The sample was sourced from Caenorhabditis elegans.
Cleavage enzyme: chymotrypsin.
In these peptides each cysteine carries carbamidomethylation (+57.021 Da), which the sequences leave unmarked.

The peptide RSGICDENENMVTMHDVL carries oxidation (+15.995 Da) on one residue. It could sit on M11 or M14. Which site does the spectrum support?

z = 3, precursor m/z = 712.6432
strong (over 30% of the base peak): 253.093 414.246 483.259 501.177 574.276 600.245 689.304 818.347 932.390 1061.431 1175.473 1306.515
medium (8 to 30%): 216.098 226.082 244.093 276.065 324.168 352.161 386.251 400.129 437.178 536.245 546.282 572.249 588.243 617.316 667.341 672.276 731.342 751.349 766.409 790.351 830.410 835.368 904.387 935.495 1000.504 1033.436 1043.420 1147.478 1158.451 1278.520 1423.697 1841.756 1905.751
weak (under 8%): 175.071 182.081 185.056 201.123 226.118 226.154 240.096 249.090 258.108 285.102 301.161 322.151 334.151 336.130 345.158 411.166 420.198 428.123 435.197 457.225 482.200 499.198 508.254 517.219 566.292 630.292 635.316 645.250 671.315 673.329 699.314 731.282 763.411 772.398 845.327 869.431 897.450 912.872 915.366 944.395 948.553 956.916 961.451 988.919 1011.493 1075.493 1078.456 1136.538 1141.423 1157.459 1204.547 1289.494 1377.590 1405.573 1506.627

RSGICDENENMVTM(+15.99)HDVL, modified at M14. There is a fit between y6 at 731.342, y7 at 830.410 and b11 at 1306.515 and M14, and none between y6 at 731.342, y7 at 830.410 and b11 at 1306.515 and M11.

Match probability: 99%
Peak assignments: y4 = 483.259, y5 = 630.292, y6 = 731.342, y7 = 830.410, y8 = 961.451, y9 = 1075.493, y10 = 1204.547, b3 = 301.161, b4 = 414.246, b5 = 574.276, b6 = 689.304, b6^2 = 345.158, b7 = 818.347, b8 = 932.390, b9 = 1061.431, b10 = 1175.473, b10^2 = 588.243, b11 = 1306.515, b12 = 1405.573, b13 = 1506.627, b16 = 1905.751, y5-64 = 566.292, y6-64 = 667.341, y7-64 = 766.409, y8-64 = 897.450, y9-64 = 1011.493, b6-17 = 672.276, b8-17 = 915.366, b9-18 = 1043.420, b10-18 = 1157.459, b10-17 = 1158.451, b11-17 = 1289.494, b11-17^2 = 645.250, b16-64 = 1841.756, a4 = 386.251, a5 = 546.282, a7 = 790.351, a9 = 1033.436, a10 = 1147.478, a11 = 1278.520, a12 = 1377.590, internal-VT = 201.123, internal-EN-28 = 216.098, internal-EN-18 = 226.082, internal-EN = 244.093, internal-TM(+15.99) = 249.090, internal-HD = 253.093, internal-CD = 276.065, internal-M(+15.99)H = 285.102, internal-HDV = 352.161, internal-M(+15.99)HD = 400.129, internal-M(+15.99)HDV = 499.198, internal-TM(+15.99)HD = 501.177